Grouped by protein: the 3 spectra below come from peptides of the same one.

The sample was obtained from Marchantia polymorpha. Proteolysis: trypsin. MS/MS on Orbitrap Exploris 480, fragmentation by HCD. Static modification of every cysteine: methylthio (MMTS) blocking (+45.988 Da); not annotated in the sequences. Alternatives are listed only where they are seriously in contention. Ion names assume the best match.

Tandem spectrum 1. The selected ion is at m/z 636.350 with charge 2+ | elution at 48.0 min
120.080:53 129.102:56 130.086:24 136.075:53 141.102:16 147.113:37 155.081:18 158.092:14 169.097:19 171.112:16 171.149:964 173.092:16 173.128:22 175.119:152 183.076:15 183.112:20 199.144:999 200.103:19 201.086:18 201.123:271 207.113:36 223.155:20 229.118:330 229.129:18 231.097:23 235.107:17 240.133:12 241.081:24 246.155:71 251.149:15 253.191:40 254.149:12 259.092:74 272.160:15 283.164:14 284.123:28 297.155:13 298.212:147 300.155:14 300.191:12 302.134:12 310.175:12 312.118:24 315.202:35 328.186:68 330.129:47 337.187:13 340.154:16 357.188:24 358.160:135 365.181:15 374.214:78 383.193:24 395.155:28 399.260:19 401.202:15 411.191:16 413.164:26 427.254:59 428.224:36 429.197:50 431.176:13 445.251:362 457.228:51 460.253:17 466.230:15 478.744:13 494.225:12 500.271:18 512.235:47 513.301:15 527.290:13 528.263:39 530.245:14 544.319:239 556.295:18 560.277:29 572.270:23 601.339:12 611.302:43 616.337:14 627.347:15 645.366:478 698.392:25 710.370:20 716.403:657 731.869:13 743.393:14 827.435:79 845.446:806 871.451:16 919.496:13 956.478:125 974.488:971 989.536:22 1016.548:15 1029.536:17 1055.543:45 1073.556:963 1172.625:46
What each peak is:
175.119 y1 +R
246.155 y2 +A
374.214 y3 +Q
445.251 y4 +A
544.319 y5 +V
645.366 y6 +T
716.403 y7 +A
845.446 y8 +E
974.488 y9 +E
1073.556 y10 +V
1172.625 y11 +V
199.144 b2 +VV
298.212 b3 +V
427.254 b4 +E
556.295 b5 +E
158.092 y1-NH3
229.129 y2-NH3
357.188 y3-NH3
428.224 y4-NH3
527.290 y5-NH3
698.392 y7-H2O
956.478 y9-H2O
478.744 y9-H2O^2
1055.543 y10-H2O
710.370 b7-H2O
171.149 a2
399.260 a4
155.081 AT-H2O internal
171.112 VA internal
173.092 AT internal
173.128 TV-CO internal
183.076 EA-H2O internal
183.112 TV-H2O internal
200.103 AQ internal
201.086 EA internal
201.123 TV internal
229.118 VE internal
231.097 EE-CO internal
241.081 EE-H2O internal
254.149 ATV-H2O internal
259.092 EE internal
272.160 ATV internal
284.123 EAT-H2O internal
302.134 EAT internal
310.175 VVE-H2O internal
312.118 EEA-H2O internal
328.186 VVE internal
330.129 EEA internal
358.160 VEE internal
401.202 EATV internal
429.197 VEEA internal
431.176 EEAT internal
457.228 VVEE internal
Best match: VVVEEATVAQAR, probability 0.99

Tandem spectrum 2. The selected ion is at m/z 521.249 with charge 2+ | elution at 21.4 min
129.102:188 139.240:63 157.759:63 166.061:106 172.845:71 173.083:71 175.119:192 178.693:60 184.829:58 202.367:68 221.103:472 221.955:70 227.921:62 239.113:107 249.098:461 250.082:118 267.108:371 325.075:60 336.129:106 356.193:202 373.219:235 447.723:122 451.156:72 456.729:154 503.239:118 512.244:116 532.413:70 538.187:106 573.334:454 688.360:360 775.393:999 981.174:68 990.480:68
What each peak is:
175.119 y1 +R
373.219 y3 +PT
573.334 y5 +SL
688.360 y6 +D
775.393 y7 +S
456.729 y8^2 +H
267.108 b2 +EH
356.193 y3-NH3
447.723 y8-H2O^2
249.098 b2-H2O
336.129 b3-H2O
451.156 b4-H2O
538.187 b5-H2O
239.113 a2
512.244 p-H2O^2
Best match: EHSDSLPTR, probability 0.99

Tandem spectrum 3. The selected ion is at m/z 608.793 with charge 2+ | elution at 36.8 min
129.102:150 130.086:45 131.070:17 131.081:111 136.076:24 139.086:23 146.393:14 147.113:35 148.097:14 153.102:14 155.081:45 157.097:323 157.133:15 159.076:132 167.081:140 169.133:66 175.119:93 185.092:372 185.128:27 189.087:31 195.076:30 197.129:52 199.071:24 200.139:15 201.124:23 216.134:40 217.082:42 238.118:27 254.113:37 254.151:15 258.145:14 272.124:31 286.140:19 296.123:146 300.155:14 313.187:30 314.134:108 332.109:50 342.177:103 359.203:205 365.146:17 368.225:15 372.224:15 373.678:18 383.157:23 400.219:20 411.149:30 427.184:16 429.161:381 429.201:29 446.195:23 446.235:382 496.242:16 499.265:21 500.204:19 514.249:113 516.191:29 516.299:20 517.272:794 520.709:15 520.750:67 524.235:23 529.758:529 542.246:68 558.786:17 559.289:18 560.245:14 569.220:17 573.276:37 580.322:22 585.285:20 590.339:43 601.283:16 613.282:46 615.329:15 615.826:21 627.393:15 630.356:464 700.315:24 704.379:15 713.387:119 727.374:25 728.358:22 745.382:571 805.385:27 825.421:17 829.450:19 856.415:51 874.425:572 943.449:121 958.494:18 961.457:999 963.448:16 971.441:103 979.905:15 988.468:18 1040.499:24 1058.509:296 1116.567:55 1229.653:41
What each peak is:
175.119 y1 +R
359.203 y3 +PS
446.235 y4 +S
517.272 y5 +A
630.356 y6 +I
745.382 y7 +D
874.425 y8 +E
961.457 y9 +S
1058.509 y10 +P
529.758 y10^2
573.276 y11^2 +S
159.076 b2 +AS
700.315 b7
342.177 y3-NH3
499.265 y5-H2O
727.374 y7-H2O
728.358 y7-NH3
856.415 y8-H2O
943.449 y9-H2O
1040.499 y10-H2O
520.750 y10-H2O^2
238.118 b3-H2O
569.220 b6-H2O
131.081 a2
157.097 SP-CO internal
157.133 IA-CO internal
167.081 SP-H2O internal
185.092 SP internal
185.128 IA internal
189.087 SE-CO internal
199.071 SE-H2O internal
217.082 SE internal
254.113 SPS-H2O internal
272.124 SPS internal
296.123 PSE-H2O internal
300.155 DIA internal
314.134 PSE internal
332.109 SED internal
429.161 PSED internal
542.246 PSEDI internal
613.282 PSEDIA internal
Best match: ASPSEDIASPSR, probability 0.99

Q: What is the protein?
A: Uncharacterized protein (Mp_4g05080, A0AAF6B6I5).